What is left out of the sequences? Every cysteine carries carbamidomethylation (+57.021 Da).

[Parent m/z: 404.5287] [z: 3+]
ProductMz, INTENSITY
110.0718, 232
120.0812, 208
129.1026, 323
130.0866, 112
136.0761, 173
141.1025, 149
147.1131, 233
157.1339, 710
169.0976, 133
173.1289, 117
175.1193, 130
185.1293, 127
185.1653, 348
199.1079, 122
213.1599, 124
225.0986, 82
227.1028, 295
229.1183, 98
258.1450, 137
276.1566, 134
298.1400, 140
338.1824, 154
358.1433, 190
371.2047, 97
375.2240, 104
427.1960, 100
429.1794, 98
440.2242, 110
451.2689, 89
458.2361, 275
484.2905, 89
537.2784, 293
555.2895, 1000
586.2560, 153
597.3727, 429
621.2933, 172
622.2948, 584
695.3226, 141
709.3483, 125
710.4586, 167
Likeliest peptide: APEMLDPSSHK - 99%
Calculated mass: 1210.5652 Da | Mass error: -0.8 ppm | Protein match: non-specific serine/threonine protein kinase (Tb09.160.4770, Q38ES8) | Species: Trypanosoma brucei
Annotation:
110.0718 immonium H
129.1026 y(1)-H2O
130.0866 y(1)-NH3
141.1025 a(2)
147.1131 y(1)
169.0976 b(2)
298.1400 b(3)
358.1433 int. PEM
371.2047 y(3)
429.1794 b(4)
440.2242 y(4)-H2O
458.2361 y(4)
537.2784 y(5)-H2O
555.2895 y(5)
586.2560 int. PEMLD

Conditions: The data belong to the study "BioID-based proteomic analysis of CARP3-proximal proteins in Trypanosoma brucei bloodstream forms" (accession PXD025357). The sample comes from Trypanosoma brucei. Conditions of this sample: material: cells; time: bloodstream form. The peptides result from digestion with trypsin. Tandem mass spectra were obtained on Q Exactive. Multiply charged fragments may be listed at their singly charged m/z, since the data were charge-deconvoluted.